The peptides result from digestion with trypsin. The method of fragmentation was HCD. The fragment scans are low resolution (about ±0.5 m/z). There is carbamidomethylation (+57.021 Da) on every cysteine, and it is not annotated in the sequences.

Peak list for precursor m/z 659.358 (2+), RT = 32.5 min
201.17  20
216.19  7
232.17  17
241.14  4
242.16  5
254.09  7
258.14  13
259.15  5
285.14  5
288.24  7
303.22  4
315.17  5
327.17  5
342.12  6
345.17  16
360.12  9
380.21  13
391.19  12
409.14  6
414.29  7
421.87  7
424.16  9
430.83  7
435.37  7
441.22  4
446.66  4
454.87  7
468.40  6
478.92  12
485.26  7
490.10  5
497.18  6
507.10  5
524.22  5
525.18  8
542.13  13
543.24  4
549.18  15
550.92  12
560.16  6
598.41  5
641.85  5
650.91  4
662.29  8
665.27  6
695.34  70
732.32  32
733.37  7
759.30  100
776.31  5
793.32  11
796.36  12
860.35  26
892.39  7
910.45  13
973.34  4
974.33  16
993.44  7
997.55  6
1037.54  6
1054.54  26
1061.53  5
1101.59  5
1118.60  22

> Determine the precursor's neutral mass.
Neutral mass = 2 × (m/z − 1.00728) = 1316.701 Da.

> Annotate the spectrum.
y4 (360.12); y8 (732.32); y9 +K (860.35); y9²⁺ (430.83); b3 +ACI (345.17); b3-H2O (327.17); b6-H2O (665.27); y2 or b2 (232.17); y8 M+1 (733.37)

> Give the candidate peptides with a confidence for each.
- ACILKPAFGAGGR [98%]

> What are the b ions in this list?
b3.

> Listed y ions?
y4, y8 and y9.

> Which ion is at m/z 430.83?
What appears at m/z 430.83 is y9²⁺, namely the last 9 residues (KPAFGAGGR), charge 2+.